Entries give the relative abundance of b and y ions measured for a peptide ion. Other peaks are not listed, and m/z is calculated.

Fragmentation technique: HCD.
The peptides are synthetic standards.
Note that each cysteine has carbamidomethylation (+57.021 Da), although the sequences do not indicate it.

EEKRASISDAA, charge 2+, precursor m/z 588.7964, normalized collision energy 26
161.0921 = 28 y(2)
259.0925 = 5 b(2)
276.1190 = 7 y(3)
363.1510 = 11 y(4)
407.7245 = 3 b(7)^2
451.2405 = 7 b(8)^2
459.7538 = 33 y(9)^2
508.7540 = 100 b(9)^2
524.2751 = 16 y(10)^2
544.2725 = 83 b(10)^2
614.3256 = 4 b(5)
701.3577 = 7 b(6)
790.4053 = 6 y(8)
814.4418 = 31 b(7)
901.4738 = 14 b(8)
918.5003 = 7 y(9)
1016.5007 = 31 b(9)
1087.5378 = 5 b(10)

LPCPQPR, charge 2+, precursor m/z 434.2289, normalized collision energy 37
175.1190 = 3 y(1)
211.1441 = 4 b(2)
249.1452 = 4 y(4)^2
272.1717 = 12 y(2)
329.1605 = 3 y(5)^2
371.1747 = 2 b(3)
377.6869 = 6 y(6)^2
400.2303 = 3 y(3)
497.2831 = 100 y(4)
657.3137 = 37 y(5)
754.3665 = 15 y(6)

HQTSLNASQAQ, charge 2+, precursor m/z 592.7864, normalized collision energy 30
147.0764 = 100 y(1)
218.1135 = 78 y(2)
266.1248 = 13 b(2)
341.1694 = 13 b(6)^2
346.1721 = 5 y(3)
367.1725 = 5 b(3)
376.6879 = 26 b(7)^2
420.2039 = 9 b(8)^2
433.2041 = 6 y(4)
454.2045 = 7 b(4)
519.7518 = 15 b(10)^2
567.2885 = 10 b(5)
681.3315 = 28 b(6)
752.3686 = 35 b(7)
839.4006 = 19 b(8)
967.4592 = 30 b(9)
1038.4963 = 26 b(10)

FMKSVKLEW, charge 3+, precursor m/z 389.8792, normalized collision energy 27
205.0972 = 100 y(1)
279.1162 = 17 b(2)
407.2112 = 8 b(3)
417.7489 = 21 b(7)^2
445.2607 = 26 y(7)^2
482.2702 = 26 b(8)^2
494.2432 = 15 b(4)
510.7810 = 56 y(8)^2
575.3188 = 45 y(4)
593.3116 = 20 b(5)
674.3872 = 9 y(5)
761.4192 = 53 y(6)

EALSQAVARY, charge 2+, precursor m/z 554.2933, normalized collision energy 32
182.0812 = 5 y(1)
201.0870 = 78 b(2)
314.1711 = 11 b(3)
338.1823 = 10 y(2)
354.1954 = 2 y(6)^2
397.7114 = 1 y(7)^2
401.2031 = 5 b(4)
409.2194 = 24 y(3)
454.2534 = 1 y(8)^2
508.2878 = 31 y(4)
529.2617 = 1 b(5)
579.3250 = 61 y(5)
600.2988 = 2 b(6)
707.3835 = 43 y(6)
794.4155 = 100 y(7)
907.4996 = 50 y(8)
926.5054 = 1 b(9)

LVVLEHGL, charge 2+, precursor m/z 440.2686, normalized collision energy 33
213.1598 = 50 b(2)
326.1823 = 100 y(3)
455.2249 = 31 y(4)
568.3090 = 38 y(5)
667.3774 = 94 y(6)
766.4457 = 21 y(7)

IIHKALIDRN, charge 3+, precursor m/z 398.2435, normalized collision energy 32
133.0608 = 8 y(1)
289.1619 = 33 y(2)
404.1888 = 49 y(3)
415.2481 = 8 y(7)^2
483.7776 = 61 y(8)^2
517.2729 = 58 y(4)
540.3196 = 12 y(9)^2
563.3664 = 12 b(5)
630.3569 = 36 y(5)
701.3940 = 100 y(6)
829.4890 = 87 y(7)

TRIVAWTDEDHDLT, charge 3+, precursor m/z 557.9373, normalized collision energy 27
120.0655 = 43 y(1)
233.1496 = 2 y(2)
258.1561 = 4 b(2)
271.1765 = 2 b(5)^2
364.2161 = 12 b(6)^2
371.2401 = 6 b(3)
414.7400 = 5 b(7)^2
422.6696 = 2 y(7)^2
470.3085 = 26 b(4)
473.1935 = 7 y(8)^2
485.2354 = 7 y(4)
541.3456 = 98 b(5)
566.2331 = 3 y(9)^2
600.2624 = 10 y(5)
662.8177 = 3 b(11)^2
720.3311 = 100 b(12)^2
727.4250 = 59 b(6)
729.3050 = 14 y(6)
776.8732 = 37 b(13)^2
785.8784 = 2 y(13)^2
828.4727 = 7 b(7)
844.3319 = 41 y(7)
943.4996 = 5 b(8)
945.3796 = 30 y(8)
1072.5422 = 1 b(9)
1131.4589 = 2 y(9)
1187.5691 = 3 b(10)

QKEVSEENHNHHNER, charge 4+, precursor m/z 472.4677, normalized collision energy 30
175.1190 = 15 y(1)
278.1353 = 100 y(4)^2
304.1616 = 6 y(2)
315.1462 = 18 y(7)^3
346.6648 = 21 y(5)^2
353.1606 = 24 y(8)^3
403.6862 = 24 y(6)^2
418.2045 = 67 y(3)
439.1889 = 6 y(10)^3
472.2157 = 42 y(7)^2
472.7196 = 21 b(8)^2
501.2224 = 12 y(12)^3
529.2372 = 45 y(8)^2
555.2634 = 58 y(4)
586.9349 = 3 y(14)^3
593.7585 = 48 y(9)^2
658.2798 = 42 y(10)^2
692.3223 = 15 y(5)
701.7958 = 85 y(11)^2
751.3300 = 6 y(12)^2
806.3652 = 12 y(6)
815.8513 = 6 y(13)^2

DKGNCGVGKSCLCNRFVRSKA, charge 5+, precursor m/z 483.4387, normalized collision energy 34
218.1499 = 11 y(2)
244.1292 = 13 b(2)
288.1158 = 5 b(5)^2
301.1506 = 5 b(3)
305.1819 = 2 y(3)
316.6265 = 2 b(6)^2
415.1936 = 15 b(4)
470.9080 = 3 y(11)^3
489.2856 = 5 y(8)^2
499.9186 = 9 y(12)^3
542.6169 = 16 y(13)^3
561.6241 = 89 y(14)^3
569.3009 = 24 y(9)^2
594.6469 = 26 y(15)^3
613.6541 = 37 y(16)^3
625.8430 = 22 y(10)^2
632.2457 = 10 b(6)
666.9976 = 17 y(17)^3
705.8583 = 24 y(11)^2
749.3743 = 100 y(12)^2
813.4218 = 4 y(13)^2
841.9325 = 19 y(14)^2